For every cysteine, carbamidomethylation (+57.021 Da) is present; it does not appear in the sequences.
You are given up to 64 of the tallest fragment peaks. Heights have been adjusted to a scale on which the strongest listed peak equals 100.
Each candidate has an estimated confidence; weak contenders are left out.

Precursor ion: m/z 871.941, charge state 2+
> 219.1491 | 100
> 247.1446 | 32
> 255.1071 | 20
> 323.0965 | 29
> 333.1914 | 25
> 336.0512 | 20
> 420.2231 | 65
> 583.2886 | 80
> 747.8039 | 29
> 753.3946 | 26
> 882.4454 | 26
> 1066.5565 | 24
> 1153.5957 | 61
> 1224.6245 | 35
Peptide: FVNGTASALEAVYSWK (99%)
Chemical formula: C81H119N19O24 | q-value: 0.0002 | Observed mass: 1741.867 Da
Fragment matches:
> 219.1491 | 100 <a2>
> 247.1446 | 32 <b2>
> 255.1071 | 20 <n/a>
> 323.0965 | 29 <n/a>
> 333.1914 | 25 <y2>
> 336.0512 | 20 <n/a>
> 420.2231 | 65 <y3>
> 583.2886 | 80 <y4>
> 747.8039 | 29 <n/a>
> 753.3946 | 26 <y6>
> 882.4454 | 26 <y7>
> 1066.5565 | 24 <y9>
> 1153.5957 | 61 <y10>
> 1224.6245 | 35 <y11>

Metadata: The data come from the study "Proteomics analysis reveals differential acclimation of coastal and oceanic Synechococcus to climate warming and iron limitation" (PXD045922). Sample conditions: organism: Synechococcus sp; material: cells; medium: Aquil synthetic seawater. The proteins had been digested by trypsin. The peptides were measured on Q Exactive.